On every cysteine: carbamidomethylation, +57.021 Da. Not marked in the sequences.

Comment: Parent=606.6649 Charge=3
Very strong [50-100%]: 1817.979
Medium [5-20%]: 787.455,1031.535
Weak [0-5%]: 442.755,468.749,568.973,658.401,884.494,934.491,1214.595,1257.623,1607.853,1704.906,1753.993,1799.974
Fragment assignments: 442.755 -> y7^2+, 658.401 -> y5, 787.455 -> y6, 884.494 -> y7, 934.491 -> b8, 1031.535 -> b9, 1817.979 -> precursor
Candidate sequences:
1. RPRPQQGNPERRAQK: 0.60
Neutral mass: 1816.973 Da

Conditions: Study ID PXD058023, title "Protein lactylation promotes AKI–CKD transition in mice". The sample was sourced from Mus musculus. The sample: material: kidney. Cleavage enzyme: trypsin. Data were collected on timsTOF Pro. These are deconvoluted peaks, so an ion of higher charge, the precursor included, can appear at its 1+ m/z.